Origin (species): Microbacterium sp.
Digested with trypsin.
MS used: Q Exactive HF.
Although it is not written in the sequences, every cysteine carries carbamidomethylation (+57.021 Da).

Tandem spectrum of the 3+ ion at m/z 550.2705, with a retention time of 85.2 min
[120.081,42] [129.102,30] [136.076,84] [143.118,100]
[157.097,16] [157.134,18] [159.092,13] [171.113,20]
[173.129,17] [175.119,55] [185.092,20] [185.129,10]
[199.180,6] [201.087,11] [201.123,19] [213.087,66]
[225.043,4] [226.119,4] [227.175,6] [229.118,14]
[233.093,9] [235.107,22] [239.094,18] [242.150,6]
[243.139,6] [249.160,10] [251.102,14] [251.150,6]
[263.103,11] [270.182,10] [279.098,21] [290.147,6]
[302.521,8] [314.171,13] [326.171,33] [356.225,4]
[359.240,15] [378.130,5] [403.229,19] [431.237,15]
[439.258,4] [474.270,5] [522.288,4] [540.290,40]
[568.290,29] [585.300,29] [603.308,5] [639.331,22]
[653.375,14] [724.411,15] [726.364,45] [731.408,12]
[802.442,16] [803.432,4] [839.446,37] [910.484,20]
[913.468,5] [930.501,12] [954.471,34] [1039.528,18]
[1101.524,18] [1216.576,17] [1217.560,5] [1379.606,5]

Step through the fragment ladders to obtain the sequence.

The precursor is at m/z 550.2705, its charge is 3+, and its neutral mass is 1647.790 Da.

y series | from C-terminus | start H2O + H+ (19.018):
y1 175.119: +156.101 = R
y2 290.147: +115.028 = D
y3 403.229: +113.082 = L/I
y4 540.290: +137.061 = H
y5 653.375: +113.085 = L/I
y6 724.411: +71.036 = A
y7 839.446: +115.035 = D
y8 954.471: +115.025 = D
y9 1101.524: +147.053 = F
What is left from the last y ion to MH+: 547.27 = unidentified residues

b series from the N-terminal end, starting value H+ (1.007):
b 157.097: +156.090 = a gap (could be R, or G + V, in either order)
b 270.182: +113.085 = L/I

Between the cleavages of b 270.182 and y 1101.524, by the precursor mass: 278.10 = a gap (could be D + Y, or F + M, in either order)

What the steps support is [156.090]L[278.10]FDDALHLDR; they leave the rest open. Read L as L or I.

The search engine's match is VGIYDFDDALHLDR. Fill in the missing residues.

156.090 Da is VG, whose residues add up to 156.090.
278.10 Da is YD, whose residues add up to 278.090.
Its calculated mass is 1647.789 Da, and the precursor gives 1647.790.

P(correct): 0.99
Assignments:
136.076 immonium Y
175.119 y1
120.081 immonium F
540.290 y4
839.446 y7
954.471 y8
129.102 a2
403.229 y3
1101.524 y9
1216.576 y10
157.097 b2
724.411 y6
653.375 y5
270.182 b3
290.147 y2
378.130 int(DFD)
Apparently also in the isolation window: GIPDLLEAISAHQQR, 3+, precursor 549.97. Ions: b2 171.113, y3 431.237, y5 639.331, y6 726.364, y8 910.484, y9 1039.528